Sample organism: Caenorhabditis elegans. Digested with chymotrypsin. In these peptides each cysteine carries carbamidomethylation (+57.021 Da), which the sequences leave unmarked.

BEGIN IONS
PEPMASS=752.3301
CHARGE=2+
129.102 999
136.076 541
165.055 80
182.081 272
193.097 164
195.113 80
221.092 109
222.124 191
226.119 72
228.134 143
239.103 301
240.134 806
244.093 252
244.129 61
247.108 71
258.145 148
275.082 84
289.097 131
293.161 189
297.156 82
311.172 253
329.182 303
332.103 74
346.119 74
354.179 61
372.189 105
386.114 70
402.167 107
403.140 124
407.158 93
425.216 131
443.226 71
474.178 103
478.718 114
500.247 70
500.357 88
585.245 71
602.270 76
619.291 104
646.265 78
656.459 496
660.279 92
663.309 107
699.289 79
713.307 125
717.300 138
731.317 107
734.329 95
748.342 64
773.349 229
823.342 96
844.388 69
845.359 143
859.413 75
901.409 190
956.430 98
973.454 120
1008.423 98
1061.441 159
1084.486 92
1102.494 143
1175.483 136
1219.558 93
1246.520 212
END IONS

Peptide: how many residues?
Its length is 13 residues.

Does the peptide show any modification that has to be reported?
No, there is none to report.

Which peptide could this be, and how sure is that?
EKANCGAKDQYGY [0.99]

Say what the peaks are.
240.134 b2-H2O | 136.076 imm(Y) | 329.182 b3 | 239.103 y2 | 182.081 y1 | 311.172 b3-H2O | 244.093 int DQ | 773.349 y6 | 1246.520 y11 | 901.409 y8 | 1061.441 y9 | 258.145 b2 | 1102.494 b10 | 1175.483 y10 | 289.097 int CGA | 425.216 b4-H2O | 713.307 b7-H2O | 403.140 int ANCG | 478.718 b9-H2O^2 | 221.092 y2-H2O | 402.167 y3 | 731.317 b7 | 372.189 int KDQ | 956.430 b9-H2O | 407.158 int DQY | 1084.486 b10-H2O | 660.279 b6 | 275.082 int NC | 859.413 b8 | 346.119 int ANC | 332.103 int NCG | 443.226 b4 | 585.245 b5-H2O | 844.388 y7 | 244.129 int KD

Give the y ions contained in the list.
y1, y2, y3, y6, y7, y8, y9, y10 and y11.

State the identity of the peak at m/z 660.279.
The signal at m/z 660.279 corresponds to b6, namely the first 6 residues (EKANCG), charge 1+.

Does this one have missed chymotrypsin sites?
1 (after Y11).

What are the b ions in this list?
b2, b3, b4, b6, b7, b8 and b10.